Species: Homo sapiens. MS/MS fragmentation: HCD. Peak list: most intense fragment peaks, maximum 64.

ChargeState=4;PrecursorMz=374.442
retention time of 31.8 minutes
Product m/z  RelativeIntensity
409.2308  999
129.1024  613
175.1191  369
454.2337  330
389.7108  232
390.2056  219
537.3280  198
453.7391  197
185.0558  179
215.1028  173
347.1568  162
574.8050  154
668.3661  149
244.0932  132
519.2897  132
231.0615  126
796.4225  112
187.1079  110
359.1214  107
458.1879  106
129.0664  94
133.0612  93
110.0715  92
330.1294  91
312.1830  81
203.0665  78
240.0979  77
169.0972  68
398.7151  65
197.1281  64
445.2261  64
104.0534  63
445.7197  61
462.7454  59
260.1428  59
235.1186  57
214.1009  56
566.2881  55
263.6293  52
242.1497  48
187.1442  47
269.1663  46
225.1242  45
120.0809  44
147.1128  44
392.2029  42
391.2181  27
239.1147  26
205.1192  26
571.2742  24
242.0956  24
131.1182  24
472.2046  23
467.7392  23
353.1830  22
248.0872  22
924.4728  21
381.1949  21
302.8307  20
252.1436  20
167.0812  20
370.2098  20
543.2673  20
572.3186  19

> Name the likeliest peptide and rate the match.
VDDQLQQMKPHR (near certain)

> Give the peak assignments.
y_3 = 409.2308; y_1 = 175.1191; y_7-NH3++ = 454.2337; y_6-NH3++ = 390.2056; y_4 = 537.3280; b_2 = 215.1028; y_9-NH3++ = 574.8050; y_5 = 668.3661; internal-DQ = 244.0932; y_8++ = 519.2897; internal-DD = 231.0615; y_6 = 796.4225; a_2 = 187.1079; internal-DDQ = 359.1214; b_4 = 458.1879; H immonium = 110.0715; b_3 = 330.1294; internal-DD-CO = 203.0665; y_6++ = 398.7151; M immonium = 104.0534; y_7++ = 462.7454; internal-MK = 260.1428; internal-PH = 235.1186; internal-QL = 242.1497; y_4++ = 269.1663; y_3-NH3 = 392.2029; y_3-H2O = 391.2181; y_3++ = 205.1192; b_5 = 571.2742; internal-DDQL = 472.2046; internal-QLQ = 370.2098

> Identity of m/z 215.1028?
m/z 215.1028 is b_2: the first 2 residues (VD), charge 1+.

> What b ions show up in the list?
b2, b3, b4 and b5.

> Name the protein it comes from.
Laminin subunit alpha-5 (LAMA5, O15230), residues 3217 to 3228.